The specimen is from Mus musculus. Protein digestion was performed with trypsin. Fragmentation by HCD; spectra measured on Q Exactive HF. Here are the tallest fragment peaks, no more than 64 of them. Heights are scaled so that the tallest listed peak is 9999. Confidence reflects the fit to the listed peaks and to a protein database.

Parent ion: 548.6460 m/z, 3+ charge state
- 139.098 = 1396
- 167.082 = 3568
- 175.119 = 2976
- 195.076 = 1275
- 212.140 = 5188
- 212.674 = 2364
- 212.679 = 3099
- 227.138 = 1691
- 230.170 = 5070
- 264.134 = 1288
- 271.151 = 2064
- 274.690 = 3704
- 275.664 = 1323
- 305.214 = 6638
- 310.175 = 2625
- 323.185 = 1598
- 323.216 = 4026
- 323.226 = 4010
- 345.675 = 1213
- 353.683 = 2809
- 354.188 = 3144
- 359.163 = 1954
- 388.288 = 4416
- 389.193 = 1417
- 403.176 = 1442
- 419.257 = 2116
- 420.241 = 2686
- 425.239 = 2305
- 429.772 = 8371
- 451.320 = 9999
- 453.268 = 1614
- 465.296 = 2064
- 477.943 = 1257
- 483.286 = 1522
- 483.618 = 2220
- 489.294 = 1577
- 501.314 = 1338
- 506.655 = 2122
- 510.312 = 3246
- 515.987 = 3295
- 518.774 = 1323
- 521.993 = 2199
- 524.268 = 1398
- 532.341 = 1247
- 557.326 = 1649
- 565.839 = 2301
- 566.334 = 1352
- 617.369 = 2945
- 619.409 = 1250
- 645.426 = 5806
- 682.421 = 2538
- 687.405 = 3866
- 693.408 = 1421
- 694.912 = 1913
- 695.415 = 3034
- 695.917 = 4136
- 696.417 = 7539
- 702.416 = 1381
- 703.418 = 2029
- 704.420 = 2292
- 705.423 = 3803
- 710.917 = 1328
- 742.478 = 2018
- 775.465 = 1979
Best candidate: [TMTpro]-SRS[Phospho]PGRAPK[TMTpro]
Assignment confidence: 50%
Lower-ranked matches: [TMTpro]-S[Phospho]RSPGRAPK[TMTpro] (40%)
Neutral mass: 1642.916 Da
Marked peaks, assuming the first:
- 139.098 = 1396 n/a
- 167.082 = 3568 n/a
- 175.119 = 2976 n/a
- 195.076 = 1275 n/a
- 212.140 = 5188 n/a
- 212.674 = 2364 n/a
- 212.679 = 3099 n/a
- 227.138 = 1691 n/a
- 230.170 = 5070 n/a
- 264.134 = 1288 n/a
- 271.151 = 2064 n/a
- 274.690 = 3704 y(2)(2+)
- 275.664 = 1323 n/a
- 305.214 = 6638 cleaved tag
- 310.175 = 2625 n/a
- 323.185 = 1598 n/a
- 323.216 = 4026 n/a
- 323.226 = 4010 n/a
- 345.675 = 1213 n/a
- 353.683 = 2809 n/a
- 354.188 = 3144 n/a
- 359.163 = 1954 n/a
- 388.288 = 4416 n/a
- 389.193 = 1417 n/a
- 403.176 = 1442 n/a
- 419.257 = 2116 n/a
- 420.241 = 2686 n/a
- 425.239 = 2305 n/a
- 429.772 = 8371 n/a
- 451.320 = 9999 y(1)
- 453.268 = 1614 n/a
- 465.296 = 2064 y(6)(2+)
- 477.943 = 1257 n/a
- 483.286 = 1522 n/a
- 483.618 = 2220 n/a
- 489.294 = 1577 n/a
- 501.314 = 1338 n/a
- 506.655 = 2122 n/a
- 510.312 = 3246 n/a
- 515.987 = 3295 precursor-H3PO4(3+)
- 518.774 = 1323 n/a
- 521.993 = 2199 n/a
- 524.268 = 1398 n/a
- 532.341 = 1247 n/a
- 557.326 = 1649 n/a
- 565.839 = 2301 n/a
- 566.334 = 1352 n/a
- 617.369 = 2945 b(3)-H3PO4
- 619.409 = 1250 y(3)
- 645.426 = 5806 n/a
- 682.421 = 2538 n/a
- 687.405 = 3866 n/a
- 693.408 = 1421 n/a
- 694.912 = 1913 n/a
- 695.415 = 3034 n/a
- 695.917 = 4136 n/a
- 696.417 = 7539 n/a
- 702.416 = 1381 n/a
- 703.418 = 2029 n/a
- 704.420 = 2292 n/a
- 705.423 = 3803 n/a
- 710.917 = 1328 n/a
- 742.478 = 2018 n/a
- 775.465 = 1979 n/a